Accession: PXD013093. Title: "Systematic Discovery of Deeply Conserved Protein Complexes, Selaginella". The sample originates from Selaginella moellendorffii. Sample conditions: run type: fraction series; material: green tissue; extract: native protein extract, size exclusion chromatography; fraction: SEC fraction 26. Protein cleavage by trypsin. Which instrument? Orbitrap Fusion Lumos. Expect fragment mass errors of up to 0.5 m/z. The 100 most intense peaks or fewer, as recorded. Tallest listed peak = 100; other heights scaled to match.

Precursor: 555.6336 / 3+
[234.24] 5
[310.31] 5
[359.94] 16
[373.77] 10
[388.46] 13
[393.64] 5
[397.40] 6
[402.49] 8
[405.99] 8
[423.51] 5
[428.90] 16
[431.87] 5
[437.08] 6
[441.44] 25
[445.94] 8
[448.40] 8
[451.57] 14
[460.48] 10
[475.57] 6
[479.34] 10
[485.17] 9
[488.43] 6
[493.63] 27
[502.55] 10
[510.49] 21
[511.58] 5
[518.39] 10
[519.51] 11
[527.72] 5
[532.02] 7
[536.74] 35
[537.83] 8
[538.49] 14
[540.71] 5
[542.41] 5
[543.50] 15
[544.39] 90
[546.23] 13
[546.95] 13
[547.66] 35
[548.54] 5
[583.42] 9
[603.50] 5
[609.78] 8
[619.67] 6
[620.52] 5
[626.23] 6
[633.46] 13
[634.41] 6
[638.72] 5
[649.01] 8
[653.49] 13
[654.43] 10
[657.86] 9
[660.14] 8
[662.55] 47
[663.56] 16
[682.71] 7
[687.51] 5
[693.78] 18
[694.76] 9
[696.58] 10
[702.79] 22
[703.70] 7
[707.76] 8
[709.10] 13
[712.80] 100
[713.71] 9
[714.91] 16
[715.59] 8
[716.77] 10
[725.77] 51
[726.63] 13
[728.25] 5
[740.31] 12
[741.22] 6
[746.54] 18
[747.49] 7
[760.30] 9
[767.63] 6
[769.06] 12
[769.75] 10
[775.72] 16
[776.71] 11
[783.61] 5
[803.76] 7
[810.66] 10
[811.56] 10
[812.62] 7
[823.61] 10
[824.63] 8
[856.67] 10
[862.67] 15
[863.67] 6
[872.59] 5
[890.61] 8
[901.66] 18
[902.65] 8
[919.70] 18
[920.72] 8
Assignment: NFKENIGSLDVTLSK, 0.99
Chemical formula: C73H121N19O25; Monoisotopic mass: 1663.8781 Da; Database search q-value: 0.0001; Stretches of unproven order: N1-F2, K3-E4
Peaks accounted for: 388.46 -> y7(2+); 402.49 -> b7(2+); 431.87 -> y8(2+); 445.94 -> b8(2+); 448.40 -> y4; 460.48 -> y9(2+); 502.55 -> b9(2+); 519.51 -> b4; 547.66 -> y5; 548.54 -> y5 iso1; 633.46 -> b5; 634.41 -> b5 iso1; 660.14 -> b12(2+); 662.55 -> y6; 663.56 -> y6 iso1; 702.79 -> y13(2+); 716.77 -> b13(2+); 746.54 -> b6; 747.49 -> b6 iso1; 760.30 -> b14(2+); 862.67 -> y8; 863.67 -> y8 iso1; 872.59 -> b8-H2O; 890.61 -> b8; 919.70 -> y9; 920.72 -> y9 iso1